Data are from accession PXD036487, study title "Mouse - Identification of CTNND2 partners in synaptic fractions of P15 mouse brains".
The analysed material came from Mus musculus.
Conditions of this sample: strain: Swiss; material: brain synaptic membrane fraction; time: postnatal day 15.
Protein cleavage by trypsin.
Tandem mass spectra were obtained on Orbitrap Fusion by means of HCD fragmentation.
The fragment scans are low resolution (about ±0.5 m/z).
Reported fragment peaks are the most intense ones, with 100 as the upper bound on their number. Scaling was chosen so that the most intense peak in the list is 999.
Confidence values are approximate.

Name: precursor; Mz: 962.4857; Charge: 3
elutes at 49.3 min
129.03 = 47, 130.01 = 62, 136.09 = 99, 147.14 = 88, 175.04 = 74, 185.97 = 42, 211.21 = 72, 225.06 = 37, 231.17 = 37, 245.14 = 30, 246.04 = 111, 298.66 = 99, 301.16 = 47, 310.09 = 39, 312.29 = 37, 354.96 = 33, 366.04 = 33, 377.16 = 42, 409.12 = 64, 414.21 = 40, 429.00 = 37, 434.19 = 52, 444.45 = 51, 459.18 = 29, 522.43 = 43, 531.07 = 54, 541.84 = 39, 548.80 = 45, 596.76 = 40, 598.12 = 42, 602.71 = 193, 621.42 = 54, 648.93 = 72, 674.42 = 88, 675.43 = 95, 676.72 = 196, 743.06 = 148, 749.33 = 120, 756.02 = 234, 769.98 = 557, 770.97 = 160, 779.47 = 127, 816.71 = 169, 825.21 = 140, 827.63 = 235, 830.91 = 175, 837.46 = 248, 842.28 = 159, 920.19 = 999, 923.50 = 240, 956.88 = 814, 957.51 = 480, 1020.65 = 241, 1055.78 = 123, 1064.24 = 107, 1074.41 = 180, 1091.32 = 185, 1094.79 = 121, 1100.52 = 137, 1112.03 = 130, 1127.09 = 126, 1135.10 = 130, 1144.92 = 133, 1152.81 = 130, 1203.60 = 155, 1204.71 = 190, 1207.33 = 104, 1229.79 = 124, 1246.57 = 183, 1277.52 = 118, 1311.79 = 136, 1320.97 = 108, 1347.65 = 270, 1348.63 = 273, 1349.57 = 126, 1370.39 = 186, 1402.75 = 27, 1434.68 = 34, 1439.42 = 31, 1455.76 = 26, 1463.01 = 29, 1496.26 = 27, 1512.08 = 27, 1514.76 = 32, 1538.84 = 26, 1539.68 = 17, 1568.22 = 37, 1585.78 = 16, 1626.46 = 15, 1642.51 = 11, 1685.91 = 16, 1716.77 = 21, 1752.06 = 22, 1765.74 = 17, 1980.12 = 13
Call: IGQDYKGRVSVPTHPDDVGDASLTMVK (confidence 99%)
Modifications: none | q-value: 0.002 | Protein: Versican core protein (Vcan, Q62059) | Position in protein: 93-119 | Precursor neutral mass: 2884.435 Da
Fragment assignments: [(129.03, "y1-H2O"), (130.01, "y1-NH3"), (136.09, "imm. Y"), (147.14, "y1"), (246.04, "y2"), (377.16, "y3"), (414.21, "b4"), (602.71, "b11++"), (674.42, "y13++"), (743.06, "y14++"), (749.33, "y7"), (769.98, "b14++"), (825.21, "y23+++"), (837.46, "b24+++"), (842.28, "y16++"), (956.88, "precursor-H2O+++"), (1020.65, "y10"), (1091.32, "y21++"), (1203.60, "b11"), (1204.71, "b23++"), (1246.57, "b24-NH3++ or b24-H2O++"), (1311.79, "b25-H2O++"), (1320.97, "b25++"), (1347.65, "y13"), (1348.63, "y13 isotope"), (1370.39, "b26++"), (1538.84, "b14"), (1539.68, "b14 isotope"), (1585.78, "y15")]